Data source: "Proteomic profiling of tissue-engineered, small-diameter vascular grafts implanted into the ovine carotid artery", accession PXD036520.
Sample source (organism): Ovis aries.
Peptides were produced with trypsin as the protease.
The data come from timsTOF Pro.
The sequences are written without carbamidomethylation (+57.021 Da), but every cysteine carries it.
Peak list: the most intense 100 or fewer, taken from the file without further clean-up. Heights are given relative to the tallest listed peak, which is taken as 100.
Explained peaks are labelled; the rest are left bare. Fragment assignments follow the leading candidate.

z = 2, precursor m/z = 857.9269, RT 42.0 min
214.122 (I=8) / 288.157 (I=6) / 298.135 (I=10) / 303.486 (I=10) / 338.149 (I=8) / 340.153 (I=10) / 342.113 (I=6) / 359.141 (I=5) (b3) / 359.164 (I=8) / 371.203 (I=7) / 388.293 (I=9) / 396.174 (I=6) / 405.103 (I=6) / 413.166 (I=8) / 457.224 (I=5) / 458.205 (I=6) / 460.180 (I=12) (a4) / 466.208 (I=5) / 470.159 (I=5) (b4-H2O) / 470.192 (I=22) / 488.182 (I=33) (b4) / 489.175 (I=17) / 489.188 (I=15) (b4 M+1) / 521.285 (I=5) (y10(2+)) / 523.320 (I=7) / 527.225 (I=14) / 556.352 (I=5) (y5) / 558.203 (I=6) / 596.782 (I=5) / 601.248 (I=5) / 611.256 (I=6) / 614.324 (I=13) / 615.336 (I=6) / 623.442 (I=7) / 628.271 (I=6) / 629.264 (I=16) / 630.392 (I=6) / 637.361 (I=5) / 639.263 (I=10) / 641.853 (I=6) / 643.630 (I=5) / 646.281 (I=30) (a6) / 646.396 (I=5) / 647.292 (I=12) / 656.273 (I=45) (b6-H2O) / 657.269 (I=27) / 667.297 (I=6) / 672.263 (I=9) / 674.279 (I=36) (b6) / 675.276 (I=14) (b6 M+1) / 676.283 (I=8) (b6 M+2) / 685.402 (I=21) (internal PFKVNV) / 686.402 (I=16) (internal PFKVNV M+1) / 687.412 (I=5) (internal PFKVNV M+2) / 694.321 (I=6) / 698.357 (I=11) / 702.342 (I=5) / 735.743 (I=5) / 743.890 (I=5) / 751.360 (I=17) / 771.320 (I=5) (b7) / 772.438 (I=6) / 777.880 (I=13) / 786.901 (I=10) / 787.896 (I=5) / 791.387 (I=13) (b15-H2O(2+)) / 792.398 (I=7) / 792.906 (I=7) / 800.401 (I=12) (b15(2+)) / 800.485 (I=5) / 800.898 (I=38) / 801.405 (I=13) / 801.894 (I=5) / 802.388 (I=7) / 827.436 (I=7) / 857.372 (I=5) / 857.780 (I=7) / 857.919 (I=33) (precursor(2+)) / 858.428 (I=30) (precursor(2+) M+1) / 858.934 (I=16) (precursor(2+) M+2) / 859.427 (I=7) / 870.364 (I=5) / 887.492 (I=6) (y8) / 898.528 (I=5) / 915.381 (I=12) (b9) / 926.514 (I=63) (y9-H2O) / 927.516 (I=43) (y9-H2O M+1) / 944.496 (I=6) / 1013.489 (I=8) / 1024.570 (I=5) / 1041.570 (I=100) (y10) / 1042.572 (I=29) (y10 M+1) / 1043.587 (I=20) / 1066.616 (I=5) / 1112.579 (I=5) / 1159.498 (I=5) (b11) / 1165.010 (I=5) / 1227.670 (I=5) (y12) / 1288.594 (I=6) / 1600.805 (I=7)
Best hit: WGDESVPGSPFKVNVP
Confidence: confident
Elemental formula: C79H115N19O24; Calculated mass: 1713.8362 Da; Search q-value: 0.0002; Residues the ladder does not order: W1-D3, S5-V6, P10-F11, K12-V15